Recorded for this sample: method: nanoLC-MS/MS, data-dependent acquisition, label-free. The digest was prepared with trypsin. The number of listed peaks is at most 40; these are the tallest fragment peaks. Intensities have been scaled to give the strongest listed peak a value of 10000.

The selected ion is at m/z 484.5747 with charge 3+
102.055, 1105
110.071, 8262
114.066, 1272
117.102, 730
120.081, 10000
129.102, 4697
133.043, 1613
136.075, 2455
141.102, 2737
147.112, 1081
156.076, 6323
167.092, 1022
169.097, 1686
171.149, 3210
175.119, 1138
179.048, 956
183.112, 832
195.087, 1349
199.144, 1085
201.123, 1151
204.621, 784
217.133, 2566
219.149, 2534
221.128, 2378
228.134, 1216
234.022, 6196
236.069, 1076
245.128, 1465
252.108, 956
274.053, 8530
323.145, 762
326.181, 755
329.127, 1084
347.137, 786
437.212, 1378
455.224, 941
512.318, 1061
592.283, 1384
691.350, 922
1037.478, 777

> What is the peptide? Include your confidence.
#1 APFVC(cam)SVVHEGLH 99%

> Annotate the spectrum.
{"102.06": "imm. E", "110.07": "imm. H", "120.08": "imm. F", "133.04": "imm. C(cam)", "141.10": "a2", "156.08": "y1", "169.10": "b2", "326.18": "y3", "329.13": "int VC(cam)S-H2O", "347.14": "int VC(cam)S", "437.21": "y4-H2O", "455.22": "y4", "592.28": "y5", "691.35": "y6", "1037.48": "y9"}

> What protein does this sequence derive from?
Ig gamma-2B chain C region (Igh-1a, P20761), residues 307 to 319 (shared; other genes: 2).